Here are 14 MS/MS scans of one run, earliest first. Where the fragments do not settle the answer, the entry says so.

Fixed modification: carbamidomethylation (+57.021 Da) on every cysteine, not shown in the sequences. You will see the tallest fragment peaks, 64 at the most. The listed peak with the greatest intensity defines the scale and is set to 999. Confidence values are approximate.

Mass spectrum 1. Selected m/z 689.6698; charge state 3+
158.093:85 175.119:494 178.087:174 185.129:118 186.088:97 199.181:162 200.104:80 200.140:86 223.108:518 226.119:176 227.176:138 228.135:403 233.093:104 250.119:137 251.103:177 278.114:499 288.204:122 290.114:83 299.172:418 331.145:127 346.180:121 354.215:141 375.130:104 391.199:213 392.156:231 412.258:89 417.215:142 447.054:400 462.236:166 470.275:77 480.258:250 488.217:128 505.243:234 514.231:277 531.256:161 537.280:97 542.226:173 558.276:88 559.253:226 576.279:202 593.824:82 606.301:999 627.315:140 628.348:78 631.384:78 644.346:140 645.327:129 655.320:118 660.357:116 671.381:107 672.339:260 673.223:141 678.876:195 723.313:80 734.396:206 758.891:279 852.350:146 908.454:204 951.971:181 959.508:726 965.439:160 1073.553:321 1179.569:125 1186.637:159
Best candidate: YSGGGQCGLLNPQKPYGNR via the M+1 peak (99%)
Fragment matches: 606.301 y5, 959.508 y8, 223.108 a2, 175.119 y1, 228.135 int. LN, 1073.553 y9, 758.891 y13^2+, 480.258 y8^2+, 734.396 y6, 908.454 y17^2+, 678.876 y12^2+, 951.971 y18^2+, 251.103 b2, 226.119 int. PQ, 199.181 int. LL-CO, 1186.637 y10, 354.215 int. PQK, 227.176 int. LL, 331.145 int. CGL, 346.180 y3, 233.093 b2-H2O, 186.088 int. GQ, 537.280 y9^2+, 200.140 int. LN-CO, 158.093 y1-NH3, 290.114 b3-H2O, 593.824 y10^2+

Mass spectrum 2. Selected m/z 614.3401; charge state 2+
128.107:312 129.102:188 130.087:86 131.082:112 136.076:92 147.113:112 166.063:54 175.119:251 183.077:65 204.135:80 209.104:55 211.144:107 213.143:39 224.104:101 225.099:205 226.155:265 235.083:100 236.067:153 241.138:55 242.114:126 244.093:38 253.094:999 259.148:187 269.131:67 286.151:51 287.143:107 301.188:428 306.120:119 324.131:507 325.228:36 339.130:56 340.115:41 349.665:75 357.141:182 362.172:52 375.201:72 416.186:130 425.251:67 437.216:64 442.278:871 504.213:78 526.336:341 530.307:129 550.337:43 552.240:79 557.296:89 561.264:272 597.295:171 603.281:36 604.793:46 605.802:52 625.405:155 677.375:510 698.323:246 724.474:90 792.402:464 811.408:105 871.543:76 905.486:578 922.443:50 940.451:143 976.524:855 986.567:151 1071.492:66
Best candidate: [+42.0106]-AQDFVVPKPGK (70%)
Fragment matches: 301.188 y3, 526.336 y5, 129.102 y1-H2O, 357.141 b3, 625.405 y6, 986.567 y9, 242.114 b2, 147.113 y1, 224.104 b2-H2O, 724.474 y7, 130.087 y1-NH3, 204.135 y2, 504.213 b4, 871.543 y8, 339.130 b3-H2O, 340.115 b3-NH3, 603.281 b5

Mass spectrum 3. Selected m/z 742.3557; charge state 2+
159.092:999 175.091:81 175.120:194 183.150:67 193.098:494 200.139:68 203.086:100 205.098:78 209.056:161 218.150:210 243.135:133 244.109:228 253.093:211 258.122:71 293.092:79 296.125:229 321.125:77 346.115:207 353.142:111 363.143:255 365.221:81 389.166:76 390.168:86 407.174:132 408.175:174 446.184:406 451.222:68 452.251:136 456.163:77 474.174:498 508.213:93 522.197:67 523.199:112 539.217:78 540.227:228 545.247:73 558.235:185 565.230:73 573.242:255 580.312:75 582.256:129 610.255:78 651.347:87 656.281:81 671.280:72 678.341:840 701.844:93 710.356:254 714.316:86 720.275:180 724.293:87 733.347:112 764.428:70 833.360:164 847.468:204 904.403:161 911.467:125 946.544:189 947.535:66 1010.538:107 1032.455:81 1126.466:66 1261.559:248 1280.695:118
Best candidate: EGHQVM[+15.9949]LAQSFAK with a sodium ion in place of a proton (+21.982 Da) (unlocalised) (90%)
Fragment matches: 474.174 b4, 573.242 b5, 710.356 prec-CH4SO^2+, 218.150 y2, 346.115 b3, 847.468 y8-CH4SO, 946.544 y9-CH4SO, 720.275 b6, 408.175 b7-H2O^2+, 833.360 b7, 904.403 b8, 209.056 b2, 452.251 y4, 911.467 y8, 733.347 prec-H2O^2+, 1010.538 y9, 508.213 b9-NH3^2+, 651.347 y6, 656.281 b6-CH4SO, 365.221 y3, 1032.455 b9, 456.163 b4-H2O, 580.312 y5, 545.247 a5, 764.428 y7, 200.139 y2-H2O

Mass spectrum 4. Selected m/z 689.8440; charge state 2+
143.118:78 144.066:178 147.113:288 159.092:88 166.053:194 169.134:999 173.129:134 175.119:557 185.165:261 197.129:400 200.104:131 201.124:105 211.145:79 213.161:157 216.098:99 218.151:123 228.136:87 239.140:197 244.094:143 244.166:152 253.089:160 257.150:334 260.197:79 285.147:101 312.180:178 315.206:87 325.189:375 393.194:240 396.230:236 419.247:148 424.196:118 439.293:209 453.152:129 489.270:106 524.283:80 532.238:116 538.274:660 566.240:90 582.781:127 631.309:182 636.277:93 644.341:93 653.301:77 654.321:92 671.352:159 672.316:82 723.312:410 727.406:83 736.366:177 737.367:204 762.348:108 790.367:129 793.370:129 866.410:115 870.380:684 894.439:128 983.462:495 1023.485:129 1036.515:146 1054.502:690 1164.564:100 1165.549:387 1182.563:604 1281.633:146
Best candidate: PVQALFSQDSMR (99%)
Fragment matches: 169.134 a2, 1054.502 y9, 870.380 y7, 1182.563 y10, 175.119 y1, 983.462 y8, 723.312 y6, 197.129 b2, 325.189 b3, 393.194 y3, 396.230 b4, 1281.633 y11, 244.094 int. QD, 200.104 int. QA, 582.781 y10-H2O^2+, 216.098 int. SQ, 636.277 y5, 228.136 int. VQ

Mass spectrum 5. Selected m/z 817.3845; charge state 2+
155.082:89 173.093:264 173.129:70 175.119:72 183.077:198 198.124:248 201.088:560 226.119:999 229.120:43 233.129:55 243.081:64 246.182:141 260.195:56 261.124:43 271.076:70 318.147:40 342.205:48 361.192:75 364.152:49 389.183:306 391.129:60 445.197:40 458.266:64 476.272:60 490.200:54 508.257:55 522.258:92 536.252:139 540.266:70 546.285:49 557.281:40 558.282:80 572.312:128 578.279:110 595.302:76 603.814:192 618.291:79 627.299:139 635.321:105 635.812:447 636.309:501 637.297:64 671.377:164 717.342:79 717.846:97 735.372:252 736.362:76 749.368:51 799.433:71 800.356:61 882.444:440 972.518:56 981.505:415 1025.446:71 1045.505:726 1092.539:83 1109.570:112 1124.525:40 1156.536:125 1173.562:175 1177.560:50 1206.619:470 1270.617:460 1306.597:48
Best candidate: EAYPQYFVNM[+15.9949]EVK (99%)
Fragment matches: 226.119 int. PQ, 1045.505 y8, 201.088 b2, 636.309 y5, 1206.619 y10-CH4SO, 1270.617 y10, 635.812 y10^2+, 882.444 y7, 981.505 y8-CH4SO, 389.183 int. YPQ, 173.093 a2, 735.372 y6, 198.124 int. PQ-CO, 183.077 b2-H2O, 603.814 y10-CH4SO^2+, 1173.562 y9, 671.377 y6-CH4SO, 246.182 y2, 536.252 int. PQYF, 627.299 y10-NH3^2+, 1156.536 y9-NH3, 1109.570 y9-CH4SO, 578.279 y9-H2O^2+, 635.321 int. PQYFV, 717.846 y11^2+ M+1, 522.258 y4, 717.342 y11^2+, 618.291 y5-H2O, 391.129 int. NM[+15.9949]E, 233.129 int. YP-CO, 490.200 int. VNM[+15.9949]E, 749.368 int. PQYFVN, 364.152 b3, 261.124 int. YP, 229.120 int. EV

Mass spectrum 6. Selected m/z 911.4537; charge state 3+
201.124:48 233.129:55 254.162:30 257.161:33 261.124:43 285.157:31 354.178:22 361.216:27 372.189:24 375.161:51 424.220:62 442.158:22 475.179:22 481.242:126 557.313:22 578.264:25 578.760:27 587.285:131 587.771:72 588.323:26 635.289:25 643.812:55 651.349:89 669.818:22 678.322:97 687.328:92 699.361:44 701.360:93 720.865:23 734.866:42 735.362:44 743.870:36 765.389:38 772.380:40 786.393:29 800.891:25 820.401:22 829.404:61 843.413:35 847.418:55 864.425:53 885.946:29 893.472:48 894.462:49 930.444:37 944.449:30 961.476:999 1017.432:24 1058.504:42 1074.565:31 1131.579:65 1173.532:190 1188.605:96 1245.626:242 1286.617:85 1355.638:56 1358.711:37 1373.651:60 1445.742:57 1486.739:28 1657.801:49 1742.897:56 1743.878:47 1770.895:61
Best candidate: RPPYGQSGSQDISLGGGIPYNPESVR via the M+1 peak (99%)
Fragment matches: 961.476 y8, 1245.626 y12, 1173.532 b11, 481.242 y8^2+, 678.322 b13-H2O^2+, 1188.605 y11, 701.360 y6, 687.328 b13^2+, 1286.617 b12, 1131.579 y10, 829.404 b17^2+, 1770.895 b18, 1373.651 b13, 1445.742 y14, 1355.638 b13-H2O, 1742.897 a18, 643.812 b12^2+, 233.129 int. PY-CO, 864.425 y7, 1657.801 b17, 201.124 int. IS, 699.361 b6, 735.362 b14-NH3^2+, 261.124 int. PY, 1058.504 b10, 734.866 b14-H2O^2+, 772.380 b15^2+, 1358.711 y13, 930.444 b9, 743.870 b14^2+, 843.413 b8, 257.161 y2-NH3, 285.157 y5-H2O^2+, 1074.565 y9, 944.449 y8-NH3, 254.162 b2, 786.393 b7, 885.946 b18^2+, 1486.739 b14, 578.760 b11-NH3^2+, 361.216 y3, 578.264 b11-H2O^2+, 800.891 b16^2+, 820.401 b17-H2O^2+

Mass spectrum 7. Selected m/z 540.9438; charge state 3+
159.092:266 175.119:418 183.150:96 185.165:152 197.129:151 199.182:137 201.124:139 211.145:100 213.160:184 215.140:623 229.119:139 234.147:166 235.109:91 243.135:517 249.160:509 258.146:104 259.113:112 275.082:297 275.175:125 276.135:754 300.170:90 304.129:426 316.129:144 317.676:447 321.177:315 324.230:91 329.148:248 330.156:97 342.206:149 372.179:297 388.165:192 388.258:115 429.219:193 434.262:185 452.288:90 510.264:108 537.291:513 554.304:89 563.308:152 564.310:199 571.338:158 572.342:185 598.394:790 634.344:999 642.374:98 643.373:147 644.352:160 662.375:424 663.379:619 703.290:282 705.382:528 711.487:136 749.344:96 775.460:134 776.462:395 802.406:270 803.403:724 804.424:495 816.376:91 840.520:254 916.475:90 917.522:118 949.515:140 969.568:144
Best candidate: NCLWEIVAPPQHR via the M+1 peak (99%)
Fragment matches: 634.344 y5, 705.382 y6, 537.291 y4, 317.676 y5^2+, 175.119 y1, 275.082 b2, 703.290 b5, 159.092 immonium W, 388.165 b3, 342.206 int. EIV, 816.376 b6

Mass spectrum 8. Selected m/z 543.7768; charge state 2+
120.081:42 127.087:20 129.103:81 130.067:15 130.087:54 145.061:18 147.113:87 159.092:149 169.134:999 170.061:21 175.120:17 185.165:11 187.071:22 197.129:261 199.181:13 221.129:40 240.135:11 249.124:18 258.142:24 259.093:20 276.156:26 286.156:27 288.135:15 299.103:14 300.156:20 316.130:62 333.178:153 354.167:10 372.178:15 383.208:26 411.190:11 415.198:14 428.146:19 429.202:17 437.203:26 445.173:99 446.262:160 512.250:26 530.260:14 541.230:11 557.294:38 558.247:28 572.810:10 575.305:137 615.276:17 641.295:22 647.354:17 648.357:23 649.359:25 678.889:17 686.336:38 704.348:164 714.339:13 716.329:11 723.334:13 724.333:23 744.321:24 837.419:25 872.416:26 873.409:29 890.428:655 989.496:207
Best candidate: PVWEELGEK (99%)
Fragment matches: 169.134 a2, 890.428 y7, 197.129 b2, 989.496 y8, 704.348 y6, 446.262 y4, 333.178 y3, 159.092 immonium W, 575.305 y5, 445.173 int. WEE, 147.113 y1, 129.103 y1-H2O, 316.130 int. WE, 130.087 y1-NH3, 557.294 y5-H2O, 686.336 y6-H2O, 873.409 y7-NH3, 286.156 int. VW, 437.203 y7-NH3^2+, 872.416 y7-H2O, 383.208 b3, 512.250 b4, 276.156 y2, 258.142 y2-H2O, 641.295 b5, 187.071 int. GE, 259.093 int. EE, 300.156 int. ELG, 429.202 int. EELG, 288.135 int. WE-CO, 372.178 int. EEL, 415.198 int. VWE, 354.167 int. EEL-H2O

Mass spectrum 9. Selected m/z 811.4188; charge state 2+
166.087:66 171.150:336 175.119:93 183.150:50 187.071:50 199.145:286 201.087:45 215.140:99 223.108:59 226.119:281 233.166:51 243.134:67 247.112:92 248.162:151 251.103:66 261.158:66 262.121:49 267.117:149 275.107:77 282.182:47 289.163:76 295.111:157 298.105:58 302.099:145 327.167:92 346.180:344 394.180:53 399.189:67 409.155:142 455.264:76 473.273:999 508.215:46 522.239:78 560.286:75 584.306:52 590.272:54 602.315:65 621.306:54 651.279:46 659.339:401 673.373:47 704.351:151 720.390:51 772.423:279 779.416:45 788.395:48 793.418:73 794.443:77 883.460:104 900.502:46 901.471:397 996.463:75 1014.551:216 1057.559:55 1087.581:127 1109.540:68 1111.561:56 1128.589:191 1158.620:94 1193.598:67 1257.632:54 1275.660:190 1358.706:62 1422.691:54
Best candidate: VVM[+15.9949]FNLEIGEPQTK via the M+1 peak (99%)
Fragment matches: 473.273 y4, 659.339 y6, 901.471 y8, 346.180 b3, 171.150 a2, 199.145 b2, 226.119 int. PQ, 772.423 y7, 1014.551 y9, 1128.589 y10, 1275.660 y11, 295.111 int. M[+15.9949]F, 248.162 y2, 267.117 int. M[+15.9949]F-CO, 409.155 int. M[+15.9949]FN, 883.460 y8-H2O, 215.140 int. LE-CO, 327.167 int. PQT, 247.112 int. VM[+15.9949], 522.239 int. M[+15.9949]FNL, 455.264 y4-H2O, 243.134 int. LE, 602.315 y5, 1358.706 y12-CH4SO, 1111.561 y10-NH3, 590.272 b5-NH3, 1422.691 y12, 394.180 int. VM[+15.9949]F, 584.306 y5-H2O, 187.071 int. GE, 262.121 int. FN, 282.182 b3-CH4SO

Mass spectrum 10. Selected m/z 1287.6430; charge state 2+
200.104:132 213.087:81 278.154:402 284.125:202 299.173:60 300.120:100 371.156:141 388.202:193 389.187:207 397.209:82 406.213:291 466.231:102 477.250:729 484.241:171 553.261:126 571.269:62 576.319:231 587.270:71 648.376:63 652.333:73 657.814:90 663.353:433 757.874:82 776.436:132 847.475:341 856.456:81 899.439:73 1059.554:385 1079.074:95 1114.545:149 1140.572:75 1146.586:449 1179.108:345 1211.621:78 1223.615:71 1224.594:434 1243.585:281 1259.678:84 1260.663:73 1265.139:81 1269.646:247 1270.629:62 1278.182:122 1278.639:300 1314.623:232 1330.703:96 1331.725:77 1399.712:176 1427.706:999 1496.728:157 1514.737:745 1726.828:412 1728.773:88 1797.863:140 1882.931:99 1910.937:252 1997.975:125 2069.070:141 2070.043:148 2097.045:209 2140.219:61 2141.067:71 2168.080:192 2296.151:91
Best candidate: TDAEAVLREEEAISPDALSVAQMK via the M+1 peak (99%)
Fragment matches: 1427.706 b13, 1514.737 b14, 477.250 y4, 1146.586 y11, 663.353 y6, 1726.828 b16, 278.154 y2, 1059.554 y10, 1179.108 y22^2+, 847.475 y8, 1278.639 prec-NH3^2+, 406.213 y3, 1243.585 b11, 1910.937 b18, 1314.623 b12, 576.319 y5, 2097.045 b20, 389.187 y3-NH3, 284.125 int. PDA, 388.202 y3-H2O, 2168.080 b21, 1399.712 a13, 484.241 int. PDALS, 1496.728 b14-H2O, 1114.545 b10, 2069.070 y19-NH3, 371.156 int. SPDA, 1797.863 b17, 776.436 y7, 200.104 int. AQ, 1997.975 b19, 300.120 int. SPD, 1330.703 y13, 1079.074 y20^2+, 2296.151 b22, 657.814 b12^2+, 1259.678 y12, 397.209 int. PDAL, 757.874 b14^2+, 856.456 b8, 213.087 int. PD, 899.439 b17^2+, 587.270 b6, 299.173 int. VAQ

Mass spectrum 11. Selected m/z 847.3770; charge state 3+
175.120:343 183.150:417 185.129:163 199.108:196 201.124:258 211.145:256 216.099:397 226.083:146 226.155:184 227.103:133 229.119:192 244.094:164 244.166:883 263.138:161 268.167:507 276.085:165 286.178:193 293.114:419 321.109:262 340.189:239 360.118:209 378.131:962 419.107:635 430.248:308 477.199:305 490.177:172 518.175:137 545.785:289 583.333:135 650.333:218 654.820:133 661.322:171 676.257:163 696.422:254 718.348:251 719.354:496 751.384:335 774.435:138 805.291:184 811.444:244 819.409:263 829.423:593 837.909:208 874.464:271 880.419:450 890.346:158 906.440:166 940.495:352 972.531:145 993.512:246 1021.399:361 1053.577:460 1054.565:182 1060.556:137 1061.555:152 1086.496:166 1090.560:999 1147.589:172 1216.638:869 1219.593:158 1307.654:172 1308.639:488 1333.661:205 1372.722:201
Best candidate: [+27.9949]-MCDVKPMMWNEPLETGYWPK (80%)
Fragment matches: 1090.560 y9, 244.166 y2, 880.419 y7, 1021.399 b8, 751.384 y6, 430.248 y3, 545.785 y9^2+, 993.512 y8, 340.189 int. EPL, 650.333 y5, 1333.661 y11, 226.155 y2-H2O, 661.322 int. PLETGY, 890.346 b7, 1219.593 y10

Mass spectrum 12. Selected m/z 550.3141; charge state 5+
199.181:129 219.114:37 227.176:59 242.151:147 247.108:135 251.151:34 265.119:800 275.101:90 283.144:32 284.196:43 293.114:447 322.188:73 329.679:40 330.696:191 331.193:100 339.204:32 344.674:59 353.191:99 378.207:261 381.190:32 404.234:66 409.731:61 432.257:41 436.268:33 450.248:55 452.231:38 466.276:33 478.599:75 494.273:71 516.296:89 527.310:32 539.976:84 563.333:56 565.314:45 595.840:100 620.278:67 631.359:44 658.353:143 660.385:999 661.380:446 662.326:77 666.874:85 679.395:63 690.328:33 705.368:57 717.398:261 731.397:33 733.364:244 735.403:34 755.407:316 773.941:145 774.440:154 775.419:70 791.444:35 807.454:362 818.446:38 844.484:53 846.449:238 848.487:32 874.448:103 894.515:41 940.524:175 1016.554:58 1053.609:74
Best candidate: APQHADLLLGLALTAAHLGKPPEVSAR via the M+1 peak (99%)
Fragment matches: 755.407 y7, 378.207 y7^2+, 717.398 y14^2+, 733.364 b7, 846.449 b8, 940.524 y9, 774.440 y15^2+ M+1, 242.151 int. GLA, 773.941 y15^2+, 658.353 y6, 595.840 y11^2+, 516.296 y15^3+, 666.874 y13^2+, 539.976 y16^3+, 662.326 int. PQHADL, 478.599 y14^3+, 1053.609 y10, 322.188 int. AHL, 620.278 b6, 1016.554 b10, 705.368 a7, 631.359 y12^2+, 284.196 int. LLG, 894.515 y18^2+, 432.257 y4, 329.679 y6^2+, 436.268 int. HLGK, 527.310 y10^2+, 381.190 int. TAAH

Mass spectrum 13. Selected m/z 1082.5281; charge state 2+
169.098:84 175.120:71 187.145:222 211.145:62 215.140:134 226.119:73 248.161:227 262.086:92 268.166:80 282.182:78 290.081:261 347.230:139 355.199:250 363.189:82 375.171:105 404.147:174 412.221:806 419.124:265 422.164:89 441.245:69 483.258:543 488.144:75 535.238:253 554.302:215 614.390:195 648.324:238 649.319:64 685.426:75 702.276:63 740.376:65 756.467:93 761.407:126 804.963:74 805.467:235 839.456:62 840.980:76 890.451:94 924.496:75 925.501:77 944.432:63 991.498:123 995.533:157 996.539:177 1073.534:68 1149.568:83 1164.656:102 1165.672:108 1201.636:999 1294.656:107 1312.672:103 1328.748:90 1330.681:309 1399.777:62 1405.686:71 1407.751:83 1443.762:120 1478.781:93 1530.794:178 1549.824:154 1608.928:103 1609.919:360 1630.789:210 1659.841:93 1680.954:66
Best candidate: TLCEESLEPLTEILGDSEK via the M+1 peak (99%)
Fragment matches: 1201.636 y11, 1330.681 y12, 419.124 int. CEE, 535.238 y5, 648.324 y6, 187.145 a2, 1530.794 y14, 215.140 b2, 761.407 y7, 991.498 y9, 1443.762 y13, 375.171 b3, 1312.672 y12-H2O, 890.451 y8, 1659.841 y15, 363.189 y3, 702.276 b6-H2O

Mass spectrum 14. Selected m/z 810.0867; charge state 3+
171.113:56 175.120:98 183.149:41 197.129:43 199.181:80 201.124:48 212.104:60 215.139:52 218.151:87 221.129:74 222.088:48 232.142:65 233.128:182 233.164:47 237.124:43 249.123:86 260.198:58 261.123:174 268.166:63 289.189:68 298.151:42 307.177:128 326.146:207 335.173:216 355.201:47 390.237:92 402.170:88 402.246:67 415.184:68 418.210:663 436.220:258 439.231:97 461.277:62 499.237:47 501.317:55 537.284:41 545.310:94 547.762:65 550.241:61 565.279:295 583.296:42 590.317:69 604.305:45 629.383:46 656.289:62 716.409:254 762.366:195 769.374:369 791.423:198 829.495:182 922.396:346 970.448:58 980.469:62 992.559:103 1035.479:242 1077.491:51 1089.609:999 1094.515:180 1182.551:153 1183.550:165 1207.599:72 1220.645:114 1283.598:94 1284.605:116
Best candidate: IGEDPSGIPNNLMPYISQVAVGR via the M+1 peak (99%)
Fragment matches: 1089.609 y10, 769.374 b8, 716.409 y7, 326.146 int. PNN, 829.495 y8, 1094.515 b11, 1220.645 y11, 992.559 y9, 175.120 y1, 439.231 int. IPNN, 545.310 y10^2+, 1207.599 b12, 415.184 b4, 402.246 y4, 232.142 y2, 268.166 int. GIP, 980.469 b10, 656.289 b7, 171.113 b2, 501.317 y5, 1077.491 b11-NH3, 355.201 int. PSGI, 629.383 y6

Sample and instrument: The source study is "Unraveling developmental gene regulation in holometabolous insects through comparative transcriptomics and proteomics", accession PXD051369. Sample source (organism): Bombyx mori. Recorded for this sample: material: whole animal; time: pupa, day 3 post-pupation; stage: pupa. Proteolysis: trypsin. Recorded with HCD fragmentation (instrument: Orbitrap Exploris 480).